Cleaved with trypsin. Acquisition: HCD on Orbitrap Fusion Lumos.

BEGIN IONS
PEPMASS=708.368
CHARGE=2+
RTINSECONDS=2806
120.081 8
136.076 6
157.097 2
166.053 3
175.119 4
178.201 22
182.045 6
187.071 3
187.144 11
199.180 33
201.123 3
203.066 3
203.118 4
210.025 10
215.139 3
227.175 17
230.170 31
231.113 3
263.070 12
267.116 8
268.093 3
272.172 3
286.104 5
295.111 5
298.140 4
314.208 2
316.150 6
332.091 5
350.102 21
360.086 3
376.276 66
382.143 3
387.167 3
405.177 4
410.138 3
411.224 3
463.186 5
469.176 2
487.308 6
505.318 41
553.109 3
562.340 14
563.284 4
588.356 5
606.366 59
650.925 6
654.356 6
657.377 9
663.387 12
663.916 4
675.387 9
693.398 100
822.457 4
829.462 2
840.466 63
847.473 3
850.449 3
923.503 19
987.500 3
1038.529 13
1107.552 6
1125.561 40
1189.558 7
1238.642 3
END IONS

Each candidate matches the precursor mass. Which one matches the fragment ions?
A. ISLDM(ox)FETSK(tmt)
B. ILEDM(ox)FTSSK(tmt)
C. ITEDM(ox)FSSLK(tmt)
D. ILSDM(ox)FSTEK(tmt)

D - ILSDM(ox)FSTEK(tmt).

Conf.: firm, 99%
Explained peaks:
- y_1 +K(tmt), 376.276
- y_2 +E, 505.318
- y_3 +T, 606.366
- y_4 +S, 693.398
- y_5 +F, 840.466
- y_6 +M(ox), 987.500
- y_8 +SD, 1189.558
- b_2 +IL, 227.175
- b_3 +S, 314.208
- y_2-H2O, 487.308
- y_3-H2O, 588.356
- y_4-H2O, 675.387
- y_5-H2O, 822.457
- y_6-CH4SO, 923.503
- y_7-CH4SO, 1038.529
- y_8-CH4SO, 1125.561
- y_9-CH4SO, 1238.642
- b_4-H2O, 411.224
- a_2, 199.180
- internal LS, 201.123
- internal SD, 203.066
- internal DM(ox), 263.070
- internal M(ox)F-CO, 267.116
- internal M(ox)F, 295.111
- internal LSD-H2O, 298.140
- internal LSD, 316.150
- internal SDM(ox)-H2O, 332.091
- internal SDM(ox), 350.102
- internal M(ox)FS, 382.143
- internal DM(ox)F, 410.138
- internal LSDM(ox), 463.186
- imm. F, 120.081
- intact tag, 230.170